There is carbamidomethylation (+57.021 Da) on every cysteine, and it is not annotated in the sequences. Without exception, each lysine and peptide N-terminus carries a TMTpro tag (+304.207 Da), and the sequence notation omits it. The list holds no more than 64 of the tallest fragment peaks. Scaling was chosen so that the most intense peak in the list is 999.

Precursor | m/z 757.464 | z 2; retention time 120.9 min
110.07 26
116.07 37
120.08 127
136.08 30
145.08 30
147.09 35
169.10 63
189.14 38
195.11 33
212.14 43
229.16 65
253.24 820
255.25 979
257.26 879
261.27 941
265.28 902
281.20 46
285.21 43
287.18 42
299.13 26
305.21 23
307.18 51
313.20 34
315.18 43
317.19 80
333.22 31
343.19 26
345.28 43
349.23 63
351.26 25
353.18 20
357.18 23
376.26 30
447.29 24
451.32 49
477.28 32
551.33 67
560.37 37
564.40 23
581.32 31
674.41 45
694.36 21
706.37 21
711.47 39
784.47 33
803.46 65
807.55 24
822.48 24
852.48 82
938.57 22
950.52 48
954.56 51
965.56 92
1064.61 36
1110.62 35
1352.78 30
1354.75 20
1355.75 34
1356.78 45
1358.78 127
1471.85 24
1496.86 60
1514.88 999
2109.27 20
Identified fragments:
immonium F	120.08
b5	803.46
y5	954.56
y1	451.32
b6	950.52
b4	674.41
y3	711.47
b3	560.37
b2	447.29
y2	564.40
whole tag	305.21
Shortlist:
1. AALNEFLK (0.90)
PTMs: only the fixed ones
Chemical formula: C58[13C]14H118N12[15N]4O18
Calculated monoisotopic mass: 1512.9161 Da
Intensity explained: 7%
Measured neutral mass: 1512.913 Da
Order taken from the database: A1-A2

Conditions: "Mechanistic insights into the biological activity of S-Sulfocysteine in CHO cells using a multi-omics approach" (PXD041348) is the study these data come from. Taxon: Cricetulus griseus. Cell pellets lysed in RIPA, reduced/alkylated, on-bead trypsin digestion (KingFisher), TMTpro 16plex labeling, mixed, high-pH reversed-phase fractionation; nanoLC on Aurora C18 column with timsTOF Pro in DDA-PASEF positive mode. Experimental condition: run type: fraction series; strain: CHO-K1 GS; material: cells; extract: tryptic peptides, high pH reversed-phase fraction; fraction: fraction 3. Cleavage enzyme: trypsin. The instrument used was timsTOF Pro.